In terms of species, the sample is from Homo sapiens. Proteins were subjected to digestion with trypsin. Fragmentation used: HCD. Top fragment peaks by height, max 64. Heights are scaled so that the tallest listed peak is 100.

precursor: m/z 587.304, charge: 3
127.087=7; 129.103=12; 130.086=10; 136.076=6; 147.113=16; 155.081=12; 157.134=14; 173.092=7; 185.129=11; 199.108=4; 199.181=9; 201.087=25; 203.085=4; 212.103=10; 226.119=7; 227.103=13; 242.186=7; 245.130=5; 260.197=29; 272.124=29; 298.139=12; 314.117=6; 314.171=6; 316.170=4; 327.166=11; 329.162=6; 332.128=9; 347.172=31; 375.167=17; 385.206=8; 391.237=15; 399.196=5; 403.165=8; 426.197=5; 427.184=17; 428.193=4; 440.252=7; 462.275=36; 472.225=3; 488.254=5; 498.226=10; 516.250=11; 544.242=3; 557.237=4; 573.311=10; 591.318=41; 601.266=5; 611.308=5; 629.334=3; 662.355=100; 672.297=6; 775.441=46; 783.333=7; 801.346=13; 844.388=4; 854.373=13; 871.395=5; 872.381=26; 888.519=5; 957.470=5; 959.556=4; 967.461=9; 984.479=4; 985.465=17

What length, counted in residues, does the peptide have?
Length: 17 residues.

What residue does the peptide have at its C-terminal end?
Lysine, K.

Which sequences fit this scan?
GPGYPQ(deam)AEALLAEAMLK [0.99]

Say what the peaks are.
{"y1": 147.113, "y2": 260.197, "y3": 391.237, "y4": 462.275, "y5": 591.318, "y6": 662.355, "y7": 775.441, "y8": 888.519, "y9": 959.556, "b2": 155.081, "b3": 212.103, "b4": 375.167, "b5": 472.225, "b6": 601.266, "b7": 672.297, "b8": 801.346, "b9": 872.381, "b10": 985.465, "y1-H2O": 129.103, "y1-NH3": 130.086, "y2-H2O": 242.186, "y5-H2O": 573.311, "b8-H2O": 783.333, "b9-H2O": 854.373, "b10-H2O": 967.461, "a2": 127.087, "a4": 347.172, "a9": 844.388, "a10": 957.470, "int(AL-CO)": 157.134, "int(Q(deam)A-CO)": 173.092, "int(AL)": 185.129, "int(PQ(deam)-CO)": 199.108, "int(Q(deam)A)": 201.087, "int(AM)": 203.085, "int(PQ(deam))": 227.103, "int(AEA)": 272.124, "int(PQ(deam)A)": 298.139, "int(EAM-H2O)": 314.117, "int(EAL)": 314.171, "int(AML)": 316.170, "int(EAM)": 332.128, "int(AEAL)": 385.206, "int(AEAM)": 403.165, "int(PQ(deam)AE)": 427.184, "int(PGYPQ(deam))": 544.242, "int(PQ(deam)AEAL)": 611.308, "Y immonium": 136.076}

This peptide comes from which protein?
Endophilin-A1 (SH3GL2, Q99962), residues 83 to 99.

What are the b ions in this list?
b2, b3, b4, b5, b6, b7, b8, b9 and b10.

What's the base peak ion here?
The peak at m/z 662.355 is the ion y6, which here means the last 6 residues (AEAMLK), charge 1+.

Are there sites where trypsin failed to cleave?
None.